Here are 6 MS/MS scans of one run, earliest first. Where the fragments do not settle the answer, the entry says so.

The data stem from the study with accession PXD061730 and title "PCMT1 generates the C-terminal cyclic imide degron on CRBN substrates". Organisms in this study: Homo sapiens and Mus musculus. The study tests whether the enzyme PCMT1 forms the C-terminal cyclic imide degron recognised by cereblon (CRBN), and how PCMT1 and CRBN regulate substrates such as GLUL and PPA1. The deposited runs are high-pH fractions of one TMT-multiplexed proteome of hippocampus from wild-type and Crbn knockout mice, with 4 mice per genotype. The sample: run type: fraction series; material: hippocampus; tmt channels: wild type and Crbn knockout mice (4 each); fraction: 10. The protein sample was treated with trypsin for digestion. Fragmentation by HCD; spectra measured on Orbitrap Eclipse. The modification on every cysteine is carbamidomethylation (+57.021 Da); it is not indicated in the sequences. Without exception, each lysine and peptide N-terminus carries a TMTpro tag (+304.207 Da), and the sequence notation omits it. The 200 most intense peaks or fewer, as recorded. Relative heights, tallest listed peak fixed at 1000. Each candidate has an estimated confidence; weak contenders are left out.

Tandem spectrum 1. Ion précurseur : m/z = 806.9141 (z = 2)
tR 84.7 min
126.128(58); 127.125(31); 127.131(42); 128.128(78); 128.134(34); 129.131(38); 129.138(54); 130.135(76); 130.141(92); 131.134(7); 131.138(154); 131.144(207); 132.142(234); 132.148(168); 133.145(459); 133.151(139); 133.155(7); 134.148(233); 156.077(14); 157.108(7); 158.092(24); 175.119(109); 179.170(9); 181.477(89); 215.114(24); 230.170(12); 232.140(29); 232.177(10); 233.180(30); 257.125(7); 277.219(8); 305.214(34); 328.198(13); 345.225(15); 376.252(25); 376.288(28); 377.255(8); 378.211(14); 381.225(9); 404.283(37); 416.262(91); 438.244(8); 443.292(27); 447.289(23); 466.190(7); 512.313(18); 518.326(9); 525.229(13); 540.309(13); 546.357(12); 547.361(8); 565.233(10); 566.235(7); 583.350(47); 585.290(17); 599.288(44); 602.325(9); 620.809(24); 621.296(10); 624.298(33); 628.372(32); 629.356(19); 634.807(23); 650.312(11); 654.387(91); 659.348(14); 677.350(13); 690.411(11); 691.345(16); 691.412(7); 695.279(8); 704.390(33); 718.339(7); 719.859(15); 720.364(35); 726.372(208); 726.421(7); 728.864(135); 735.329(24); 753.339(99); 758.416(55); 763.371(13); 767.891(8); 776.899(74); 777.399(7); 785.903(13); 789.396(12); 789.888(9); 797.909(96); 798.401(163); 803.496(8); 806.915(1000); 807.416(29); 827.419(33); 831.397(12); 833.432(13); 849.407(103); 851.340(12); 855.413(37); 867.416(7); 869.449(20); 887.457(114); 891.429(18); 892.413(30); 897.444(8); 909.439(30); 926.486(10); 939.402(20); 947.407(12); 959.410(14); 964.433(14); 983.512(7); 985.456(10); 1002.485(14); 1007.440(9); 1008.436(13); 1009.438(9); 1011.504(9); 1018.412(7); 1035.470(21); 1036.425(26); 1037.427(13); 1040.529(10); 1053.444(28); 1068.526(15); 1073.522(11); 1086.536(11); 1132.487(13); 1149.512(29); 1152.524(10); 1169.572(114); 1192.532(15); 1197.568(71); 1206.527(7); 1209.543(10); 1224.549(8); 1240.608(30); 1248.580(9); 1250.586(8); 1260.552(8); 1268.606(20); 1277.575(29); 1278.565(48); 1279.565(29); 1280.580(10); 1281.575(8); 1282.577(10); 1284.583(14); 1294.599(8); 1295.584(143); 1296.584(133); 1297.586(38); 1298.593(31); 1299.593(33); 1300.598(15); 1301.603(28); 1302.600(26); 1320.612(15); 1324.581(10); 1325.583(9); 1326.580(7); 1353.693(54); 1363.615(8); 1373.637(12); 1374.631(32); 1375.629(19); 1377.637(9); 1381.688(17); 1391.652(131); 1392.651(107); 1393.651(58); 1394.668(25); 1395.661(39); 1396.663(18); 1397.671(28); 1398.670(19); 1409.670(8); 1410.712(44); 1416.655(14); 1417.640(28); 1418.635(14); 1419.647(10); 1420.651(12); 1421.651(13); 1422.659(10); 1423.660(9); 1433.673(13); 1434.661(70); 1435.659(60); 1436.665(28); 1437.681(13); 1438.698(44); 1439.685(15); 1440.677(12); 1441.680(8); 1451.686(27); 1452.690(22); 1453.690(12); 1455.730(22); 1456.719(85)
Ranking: none found
Precursor neutral mass: 1611.814 Da

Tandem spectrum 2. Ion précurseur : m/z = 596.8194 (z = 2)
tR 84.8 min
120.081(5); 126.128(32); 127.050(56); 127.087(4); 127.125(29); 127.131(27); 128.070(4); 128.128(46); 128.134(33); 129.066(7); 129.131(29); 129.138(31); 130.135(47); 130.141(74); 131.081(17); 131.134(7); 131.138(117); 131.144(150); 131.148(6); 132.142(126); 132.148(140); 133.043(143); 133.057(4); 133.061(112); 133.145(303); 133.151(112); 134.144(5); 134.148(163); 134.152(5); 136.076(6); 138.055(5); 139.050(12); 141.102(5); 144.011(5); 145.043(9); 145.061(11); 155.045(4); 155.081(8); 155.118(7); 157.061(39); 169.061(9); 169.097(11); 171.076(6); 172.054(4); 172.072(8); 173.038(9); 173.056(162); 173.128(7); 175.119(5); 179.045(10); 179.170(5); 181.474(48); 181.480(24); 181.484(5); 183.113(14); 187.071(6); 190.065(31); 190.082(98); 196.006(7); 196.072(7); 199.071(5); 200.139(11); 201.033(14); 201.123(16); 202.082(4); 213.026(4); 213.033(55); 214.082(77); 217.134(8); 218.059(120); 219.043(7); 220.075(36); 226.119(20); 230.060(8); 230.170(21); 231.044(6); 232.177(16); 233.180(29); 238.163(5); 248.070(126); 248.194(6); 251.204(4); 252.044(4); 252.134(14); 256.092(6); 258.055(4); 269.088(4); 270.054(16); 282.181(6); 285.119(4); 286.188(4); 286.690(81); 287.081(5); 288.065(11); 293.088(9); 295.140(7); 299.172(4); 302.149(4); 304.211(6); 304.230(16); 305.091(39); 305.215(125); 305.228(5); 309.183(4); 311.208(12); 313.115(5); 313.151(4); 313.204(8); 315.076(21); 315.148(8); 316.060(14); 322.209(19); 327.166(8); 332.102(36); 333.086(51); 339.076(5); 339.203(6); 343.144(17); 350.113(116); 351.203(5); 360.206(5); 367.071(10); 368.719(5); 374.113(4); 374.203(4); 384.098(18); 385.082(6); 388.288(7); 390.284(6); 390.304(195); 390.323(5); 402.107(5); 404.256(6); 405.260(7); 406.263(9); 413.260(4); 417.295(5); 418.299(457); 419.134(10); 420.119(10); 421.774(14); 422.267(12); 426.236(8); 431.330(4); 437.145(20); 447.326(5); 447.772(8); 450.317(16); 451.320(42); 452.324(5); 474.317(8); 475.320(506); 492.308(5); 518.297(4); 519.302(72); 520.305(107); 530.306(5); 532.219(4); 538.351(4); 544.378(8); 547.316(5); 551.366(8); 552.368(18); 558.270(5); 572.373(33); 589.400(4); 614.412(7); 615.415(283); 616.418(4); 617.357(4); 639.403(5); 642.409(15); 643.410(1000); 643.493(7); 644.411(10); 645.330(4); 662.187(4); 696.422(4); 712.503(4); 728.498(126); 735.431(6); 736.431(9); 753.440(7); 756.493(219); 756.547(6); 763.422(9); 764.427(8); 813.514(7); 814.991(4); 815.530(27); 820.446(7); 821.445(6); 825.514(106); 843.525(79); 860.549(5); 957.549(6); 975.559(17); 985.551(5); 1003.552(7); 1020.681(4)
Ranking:
#1 IGPALSCGN, 95%
Error: -0.0 ppm | Precursor neutral mass: 1191.624 Da
Peak annotations: 126.128 reporter | 127.087 int GP-CO | 127.125 reporter | 127.131 reporter | 128.128 reporter | 128.134 reporter | 129.131 reporter | 129.138 reporter | 130.135 reporter | 130.141 reporter | 131.134 reporter | 131.138 reporter | 131.144 reporter | 131.148 reporter | 132.142 reporter | 132.148 reporter | 133.043 immonium C(cam) | 133.145 reporter | 133.151 reporter | 134.144 reporter | 134.148 reporter | 134.152 reporter | 141.102 int PA-CO | 155.081 int GP | 169.097 int PA | 172.072 y2-H2O | 173.056 y2-NH3 | 173.128 int LS-CO | 183.113 int LS-H2O | 190.065 int CG-CO | 190.082 y2 | 201.123 int LS | 218.059 int CG | 220.075 int SC-CO | 226.119 int GPA | 230.060 int SC-H2O | 248.070 int SC | 282.181 int PAL | 287.081 int SCG-H2O | 305.091 int SCG | 305.215 cleaved tag | 332.102 y3-H2O | 333.086 y3-NH3 | 339.203 int GPAL | 350.113 y3 | 390.304 a1 | 418.299 b1 | 419.134 y4-H2O | 420.119 y4-NH3 | 437.145 y4 | 447.326 a2 | 475.320 b2 | 532.219 y5-H2O | 544.378 a3 | 572.373 b3 | 615.415 a4 | 616.418 a4 isotope | 643.410 b4 | 644.411 b4 isotope | 728.498 a5 | 756.493 b5 | 815.530 a6 | 825.514 b6-H2O | 843.525 b6 | 975.559 a7 | 985.551 b7-H2O | 1003.552 b7

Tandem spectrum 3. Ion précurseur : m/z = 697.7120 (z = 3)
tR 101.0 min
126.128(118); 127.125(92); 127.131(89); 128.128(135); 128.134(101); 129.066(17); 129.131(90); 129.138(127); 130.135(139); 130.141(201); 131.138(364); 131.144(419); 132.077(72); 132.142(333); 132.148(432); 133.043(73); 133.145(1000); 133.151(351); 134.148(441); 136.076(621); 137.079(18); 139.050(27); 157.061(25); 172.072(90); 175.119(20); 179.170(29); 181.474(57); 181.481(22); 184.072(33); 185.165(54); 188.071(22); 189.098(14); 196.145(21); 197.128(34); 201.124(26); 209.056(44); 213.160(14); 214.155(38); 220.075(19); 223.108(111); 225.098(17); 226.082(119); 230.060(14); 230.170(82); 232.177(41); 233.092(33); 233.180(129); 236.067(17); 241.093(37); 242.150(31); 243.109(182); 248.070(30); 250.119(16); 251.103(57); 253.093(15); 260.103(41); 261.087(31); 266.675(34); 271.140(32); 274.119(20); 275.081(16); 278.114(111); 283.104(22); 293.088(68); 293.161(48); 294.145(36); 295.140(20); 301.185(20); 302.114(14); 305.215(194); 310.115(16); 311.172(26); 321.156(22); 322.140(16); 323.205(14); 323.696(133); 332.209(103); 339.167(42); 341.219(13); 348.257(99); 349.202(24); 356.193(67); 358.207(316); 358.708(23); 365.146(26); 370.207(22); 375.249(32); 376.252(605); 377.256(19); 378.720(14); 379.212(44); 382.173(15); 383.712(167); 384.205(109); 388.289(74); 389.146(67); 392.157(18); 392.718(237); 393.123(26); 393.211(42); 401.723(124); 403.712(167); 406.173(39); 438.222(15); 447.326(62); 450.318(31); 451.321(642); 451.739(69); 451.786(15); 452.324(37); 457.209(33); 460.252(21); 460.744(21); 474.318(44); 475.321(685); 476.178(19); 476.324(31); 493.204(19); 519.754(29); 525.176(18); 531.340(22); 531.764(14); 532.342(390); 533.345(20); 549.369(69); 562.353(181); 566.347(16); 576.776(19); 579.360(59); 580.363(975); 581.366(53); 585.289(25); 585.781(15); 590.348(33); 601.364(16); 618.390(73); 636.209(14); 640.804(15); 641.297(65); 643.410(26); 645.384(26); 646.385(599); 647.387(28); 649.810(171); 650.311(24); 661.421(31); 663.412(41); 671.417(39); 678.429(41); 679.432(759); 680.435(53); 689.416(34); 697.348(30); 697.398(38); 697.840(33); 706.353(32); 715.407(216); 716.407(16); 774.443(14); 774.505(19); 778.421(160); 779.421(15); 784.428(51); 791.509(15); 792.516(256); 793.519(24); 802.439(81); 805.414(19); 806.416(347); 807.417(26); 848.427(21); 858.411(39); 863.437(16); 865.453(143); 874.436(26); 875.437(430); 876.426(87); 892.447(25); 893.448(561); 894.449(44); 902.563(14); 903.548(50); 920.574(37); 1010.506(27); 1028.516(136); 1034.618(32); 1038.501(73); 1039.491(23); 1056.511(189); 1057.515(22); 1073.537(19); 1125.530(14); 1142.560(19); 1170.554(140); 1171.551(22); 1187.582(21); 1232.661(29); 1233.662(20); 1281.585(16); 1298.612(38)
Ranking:
#1 AVGNCSYNQLVEK with an M+1 precursor, 99%
Precursor neutral mass: 2090.114 Da (M+1 peak)
Peak annotations: 126.128 reporter | 127.125 reporter | 127.131 reporter | 128.128 reporter | 128.134 reporter | 129.131 reporter | 129.138 reporter | 130.135 reporter | 130.141 reporter | 131.138 reporter | 131.144 reporter | 132.142 reporter | 132.148 reporter | 133.043 immonium C(cam) | 133.145 reporter | 133.151 reporter | 134.148 reporter | 136.076 immonium Y | 137.079 immonium Y isotope | 172.072 int GN | 185.165 int LV-CO | 213.160 int LV | 214.155 int QL-CO | 220.075 int CS-CO | 223.108 int SY-CO | 230.060 int CS-H2O | 233.092 int SY-H2O | 242.150 int QL | 243.109 int NQ | 248.070 int CS | 250.119 int YN-CO | 251.103 int SY | 271.140 int VGN | 275.081 int NC | 278.114 int YN | 305.215 cleaved tag | 341.219 int QLV | 348.257 a1 | 356.193 int NQL | 365.146 int SYN | 376.252 b1 | 377.256 b1 isotope | 406.173 int YNQ | 447.326 a2 | 451.321 y1 | 451.786 y5-H2O++ | 452.324 y1 isotope | 475.321 b2 | 476.324 b2 isotope | 493.204 int SYNQ | 525.176 int NCSY | 532.342 b3 | 533.345 b3 isotope | 562.353 y2-H2O | 580.363 y2 | 581.366 y2 isotope | 618.390 a4 | 646.385 b4 | 647.387 b4 isotope | 661.421 y3-H2O | 679.432 y3 | 680.435 y3 isotope | 774.505 y4-H2O | 778.421 a5 | 779.421 a5 isotope | 792.516 y4 | 793.519 y4 isotope | 806.416 b5 | 807.417 b5 isotope | 865.453 a6 | 875.437 b6-H2O | 876.426 b6-NH3 | 893.448 b6 | 894.449 b6 isotope | 902.563 y5-H2O | 903.548 y5-NH3 | 920.574 y5 | 1028.516 a7 | 1034.618 y6 | 1038.501 b7-H2O | 1039.491 b7-NH3 | 1056.511 b7 | 1057.515 b7 isotope | 1142.560 a8 | 1170.554 b8 | 1171.551 b8 isotope | 1281.585 b9-NH3 | 1298.612 b9

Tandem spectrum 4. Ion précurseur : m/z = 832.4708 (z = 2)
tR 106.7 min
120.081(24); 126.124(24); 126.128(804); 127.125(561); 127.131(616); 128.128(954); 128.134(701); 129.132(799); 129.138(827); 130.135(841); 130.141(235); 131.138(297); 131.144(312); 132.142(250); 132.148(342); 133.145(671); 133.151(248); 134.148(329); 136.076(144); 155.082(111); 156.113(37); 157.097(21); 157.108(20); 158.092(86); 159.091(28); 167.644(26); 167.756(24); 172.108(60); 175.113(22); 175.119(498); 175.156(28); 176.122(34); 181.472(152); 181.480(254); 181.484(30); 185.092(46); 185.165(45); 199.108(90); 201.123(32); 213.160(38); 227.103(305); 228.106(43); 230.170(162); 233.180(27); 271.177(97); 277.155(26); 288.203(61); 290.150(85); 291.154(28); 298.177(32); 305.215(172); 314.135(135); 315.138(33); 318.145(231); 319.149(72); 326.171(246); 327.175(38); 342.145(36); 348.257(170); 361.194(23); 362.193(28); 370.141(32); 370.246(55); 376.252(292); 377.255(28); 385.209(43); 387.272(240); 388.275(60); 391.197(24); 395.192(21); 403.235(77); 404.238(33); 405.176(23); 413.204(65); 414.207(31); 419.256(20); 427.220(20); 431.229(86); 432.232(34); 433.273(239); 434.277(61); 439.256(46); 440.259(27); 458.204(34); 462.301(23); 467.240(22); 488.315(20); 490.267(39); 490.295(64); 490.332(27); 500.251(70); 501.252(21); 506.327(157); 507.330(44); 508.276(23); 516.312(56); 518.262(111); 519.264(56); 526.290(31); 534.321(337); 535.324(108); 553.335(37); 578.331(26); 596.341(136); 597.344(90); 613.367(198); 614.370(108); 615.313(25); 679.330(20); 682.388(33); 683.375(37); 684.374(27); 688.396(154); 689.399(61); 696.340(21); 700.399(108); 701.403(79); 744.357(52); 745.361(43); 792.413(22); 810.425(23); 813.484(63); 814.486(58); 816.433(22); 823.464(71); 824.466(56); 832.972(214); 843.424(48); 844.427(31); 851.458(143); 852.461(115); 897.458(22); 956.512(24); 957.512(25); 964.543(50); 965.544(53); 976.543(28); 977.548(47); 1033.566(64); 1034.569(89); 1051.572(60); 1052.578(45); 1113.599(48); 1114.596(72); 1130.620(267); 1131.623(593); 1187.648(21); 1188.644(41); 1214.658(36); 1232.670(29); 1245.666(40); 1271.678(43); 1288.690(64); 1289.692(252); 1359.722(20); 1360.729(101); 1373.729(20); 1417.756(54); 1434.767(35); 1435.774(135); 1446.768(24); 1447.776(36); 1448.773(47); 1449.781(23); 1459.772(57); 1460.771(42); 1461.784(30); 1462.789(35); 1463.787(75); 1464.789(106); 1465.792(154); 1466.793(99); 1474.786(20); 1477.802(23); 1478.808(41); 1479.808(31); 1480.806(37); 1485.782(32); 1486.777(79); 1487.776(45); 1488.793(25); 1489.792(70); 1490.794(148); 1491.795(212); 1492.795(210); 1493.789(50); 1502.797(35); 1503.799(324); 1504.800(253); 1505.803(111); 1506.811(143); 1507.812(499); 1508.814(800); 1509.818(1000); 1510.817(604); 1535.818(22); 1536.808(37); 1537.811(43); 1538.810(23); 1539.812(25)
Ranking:
#1 AGTPGYLSPEVLR, 99%
Error: +0.3 ppm | Precursor neutral mass: 1662.927 Da
Peak annotations: 126.124 reporter | 126.128 reporter | 127.125 reporter | 127.131 reporter | 128.128 reporter | 128.134 reporter | 129.132 reporter | 129.138 reporter | 130.135 reporter | 130.141 reporter | 131.138 reporter | 131.144 reporter | 132.142 reporter | 132.148 reporter | 133.145 reporter | 133.151 reporter | 134.148 reporter | 136.076 immonium Y | 157.108 y1-H2O | 158.092 y1-NH3 | 175.119 y1 | 176.122 y1 isotope | 271.177 y2-NH3 | 288.203 y2 | 298.177 int LSP | 305.215 cleaved tag | 314.135 int SPE | 315.138 int SPE isotope | 318.145 int PGY | 319.149 int PGY isotope | 326.171 int PEV | 327.175 int PEV isotope | 348.257 a1 | 370.246 y3-NH3 | 376.252 b1 | 377.255 b1 isotope | 387.272 y3 | 388.275 y3 isotope | 413.204 int SPEV | 414.207 int SPEV isotope | 427.220 int LSPE | 431.229 int PGYL | 432.232 int PGYL isotope | 433.273 b2 | 434.277 b2 isotope | 439.256 int PEVL | 440.259 int PEVL isotope | 506.327 a3 | 507.330 a3 isotope | 516.312 y4 | 518.262 int PGYLS | 519.264 int PGYLS isotope | 534.321 b3 | 535.324 b3 isotope | 596.341 y5-NH3 | 597.344 y5-NH3 isotope | 613.367 y5 | 614.370 y5 isotope | 615.313 int PGYLSP | 682.388 y6-H2O | 683.375 y6-NH3 | 684.374 y6-NH3 isotope | 688.396 b5 | 689.399 b5 isotope | 700.399 y6 | 701.403 y6 isotope | 813.484 y7 | 814.486 y7 isotope | 823.464 parent-H2O++ | 851.458 b6 | 852.461 b6 isotope | 964.543 b7 | 965.544 b7 isotope | 976.543 y8 | 1033.566 y9 | 1051.572 b8 | 1052.578 b8 isotope | 1113.599 y10-NH3 | 1130.620 y10 | 1288.690 y12

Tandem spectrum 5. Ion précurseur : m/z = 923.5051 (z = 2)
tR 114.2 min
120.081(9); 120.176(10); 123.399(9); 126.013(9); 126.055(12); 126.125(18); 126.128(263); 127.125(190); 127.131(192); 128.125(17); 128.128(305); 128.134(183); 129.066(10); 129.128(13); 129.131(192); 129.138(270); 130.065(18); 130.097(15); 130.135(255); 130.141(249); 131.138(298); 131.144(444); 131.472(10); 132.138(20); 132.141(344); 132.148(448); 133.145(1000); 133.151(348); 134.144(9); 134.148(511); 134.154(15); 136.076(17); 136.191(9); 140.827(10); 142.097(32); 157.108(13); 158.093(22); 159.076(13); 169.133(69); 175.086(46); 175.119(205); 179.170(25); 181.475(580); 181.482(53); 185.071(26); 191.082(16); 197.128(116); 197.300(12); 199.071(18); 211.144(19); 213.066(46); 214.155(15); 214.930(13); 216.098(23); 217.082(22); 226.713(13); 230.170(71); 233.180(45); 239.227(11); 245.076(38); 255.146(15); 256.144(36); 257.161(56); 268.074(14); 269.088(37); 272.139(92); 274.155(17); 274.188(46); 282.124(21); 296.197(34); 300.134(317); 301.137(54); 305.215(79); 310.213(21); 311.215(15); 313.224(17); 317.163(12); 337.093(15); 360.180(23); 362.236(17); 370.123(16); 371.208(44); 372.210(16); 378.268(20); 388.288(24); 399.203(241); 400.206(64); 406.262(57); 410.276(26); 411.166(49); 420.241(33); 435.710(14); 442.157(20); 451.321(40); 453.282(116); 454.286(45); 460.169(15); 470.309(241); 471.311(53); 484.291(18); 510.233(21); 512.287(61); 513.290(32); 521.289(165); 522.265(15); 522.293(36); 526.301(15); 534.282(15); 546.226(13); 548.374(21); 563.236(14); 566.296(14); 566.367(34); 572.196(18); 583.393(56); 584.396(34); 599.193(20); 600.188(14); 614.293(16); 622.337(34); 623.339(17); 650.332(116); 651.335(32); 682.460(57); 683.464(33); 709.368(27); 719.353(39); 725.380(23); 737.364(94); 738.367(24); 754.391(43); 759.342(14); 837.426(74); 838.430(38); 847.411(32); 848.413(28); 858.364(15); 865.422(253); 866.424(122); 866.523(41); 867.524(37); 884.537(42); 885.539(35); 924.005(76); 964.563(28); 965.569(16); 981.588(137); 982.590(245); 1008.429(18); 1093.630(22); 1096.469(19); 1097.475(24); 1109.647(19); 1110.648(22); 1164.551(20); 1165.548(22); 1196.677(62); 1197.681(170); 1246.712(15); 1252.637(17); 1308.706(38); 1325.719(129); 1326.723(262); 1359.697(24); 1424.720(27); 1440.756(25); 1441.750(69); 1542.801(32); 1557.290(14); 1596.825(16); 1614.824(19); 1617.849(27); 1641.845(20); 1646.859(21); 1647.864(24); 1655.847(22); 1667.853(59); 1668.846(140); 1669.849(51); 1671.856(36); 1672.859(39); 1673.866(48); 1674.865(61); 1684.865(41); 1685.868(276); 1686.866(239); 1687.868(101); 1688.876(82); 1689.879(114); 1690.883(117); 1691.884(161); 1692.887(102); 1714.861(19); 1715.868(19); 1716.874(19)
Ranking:
#1 TDESQPW[Oxidation]VLPVVR, 75%
Precursor neutral mass: 1844.996 Da
Peak annotations: 126.125 reporter | 126.128 reporter | 127.125 reporter | 127.131 reporter | 128.125 reporter | 128.128 reporter | 128.134 reporter | 129.128 reporter | 129.131 reporter | 129.138 reporter | 130.135 reporter | 130.141 reporter | 131.138 reporter | 131.144 reporter | 132.138 reporter | 132.141 reporter | 132.148 reporter | 133.145 reporter | 133.151 reporter | 134.144 reporter | 134.148 reporter | 134.154 reporter | 157.108 y1-H2O | 158.093 y1-NH3 | 175.119 y1 | 257.161 y2-NH3 | 274.188 y2 | 296.197 int PVV | 305.215 cleaved tag | 310.213 int VLP | 378.268 a1 | 399.203 int PW[Oxidation]V | 400.206 int PW[Oxidation]V isotope | 406.262 b1 | 453.282 y4-NH3 | 454.286 y4-NH3 isotope | 460.169 int DESQ | 470.309 y4 | 471.311 y4 isotope | 512.287 int PW[Oxidation]VL | 513.290 int PW[Oxidation]VL isotope | 521.289 b2 | 522.293 b2 isotope | 566.367 y5-NH3 | 583.393 y5 | 584.396 y5 isotope | 622.337 a3 | 623.339 a3 isotope | 650.332 b3 | 651.335 b3 isotope | 682.460 y6 | 683.464 y6 isotope | 709.368 a4 | 719.353 b4-H2O | 737.364 b4 | 738.367 b4 isotope | 837.426 a5 | 838.430 a5 isotope | 847.411 b5-H2O | 848.413 b5-H2O isotope | 865.422 b5 | 866.424 b5 isotope | 884.537 y7 | 885.539 y7 isotope | 964.563 y8-NH3 | 965.569 y8-NH3 isotope | 981.588 y8 | 1109.647 y9 | 1110.648 y9 isotope | 1164.551 b7 | 1165.548 b7 isotope | 1196.677 y10 | 1308.706 y11-NH3 | 1325.719 y11 | 1440.756 y12

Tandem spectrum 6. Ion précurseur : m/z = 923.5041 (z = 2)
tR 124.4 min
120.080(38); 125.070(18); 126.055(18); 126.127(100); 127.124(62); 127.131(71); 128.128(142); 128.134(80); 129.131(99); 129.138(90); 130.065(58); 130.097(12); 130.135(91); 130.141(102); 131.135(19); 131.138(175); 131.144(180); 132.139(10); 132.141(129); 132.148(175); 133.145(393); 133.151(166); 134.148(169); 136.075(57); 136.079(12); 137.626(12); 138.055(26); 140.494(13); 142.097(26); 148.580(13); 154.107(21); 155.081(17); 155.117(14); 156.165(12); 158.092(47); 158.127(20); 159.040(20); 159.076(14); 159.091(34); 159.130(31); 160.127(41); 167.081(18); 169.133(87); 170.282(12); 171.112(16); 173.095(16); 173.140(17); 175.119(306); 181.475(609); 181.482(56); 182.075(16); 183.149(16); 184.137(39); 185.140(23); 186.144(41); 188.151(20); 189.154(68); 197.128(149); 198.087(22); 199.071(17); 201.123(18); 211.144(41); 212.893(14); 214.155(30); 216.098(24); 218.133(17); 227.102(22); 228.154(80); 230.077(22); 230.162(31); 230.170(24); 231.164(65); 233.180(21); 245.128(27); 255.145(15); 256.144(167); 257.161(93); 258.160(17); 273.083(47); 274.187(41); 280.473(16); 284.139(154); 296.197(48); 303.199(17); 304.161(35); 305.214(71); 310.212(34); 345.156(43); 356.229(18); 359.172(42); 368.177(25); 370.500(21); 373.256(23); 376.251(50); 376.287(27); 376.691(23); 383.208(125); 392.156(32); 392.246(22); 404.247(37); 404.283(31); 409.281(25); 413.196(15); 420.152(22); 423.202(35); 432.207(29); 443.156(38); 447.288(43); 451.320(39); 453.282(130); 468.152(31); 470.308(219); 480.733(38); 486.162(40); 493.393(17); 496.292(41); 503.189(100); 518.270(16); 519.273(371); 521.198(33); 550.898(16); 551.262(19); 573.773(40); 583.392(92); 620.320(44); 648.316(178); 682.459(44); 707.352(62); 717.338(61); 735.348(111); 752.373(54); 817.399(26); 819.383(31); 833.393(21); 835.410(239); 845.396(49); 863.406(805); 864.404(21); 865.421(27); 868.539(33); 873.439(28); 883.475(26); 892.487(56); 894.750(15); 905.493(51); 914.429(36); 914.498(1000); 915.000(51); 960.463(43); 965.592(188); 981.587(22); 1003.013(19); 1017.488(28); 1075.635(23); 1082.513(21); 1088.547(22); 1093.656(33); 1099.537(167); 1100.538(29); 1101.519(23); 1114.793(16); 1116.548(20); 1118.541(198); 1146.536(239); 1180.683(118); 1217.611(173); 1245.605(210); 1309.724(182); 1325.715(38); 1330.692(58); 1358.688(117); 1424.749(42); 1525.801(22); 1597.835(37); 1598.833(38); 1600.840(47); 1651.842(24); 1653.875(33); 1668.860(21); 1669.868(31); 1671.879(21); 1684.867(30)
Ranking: unassigned
Precursor neutral mass: 1844.994 Da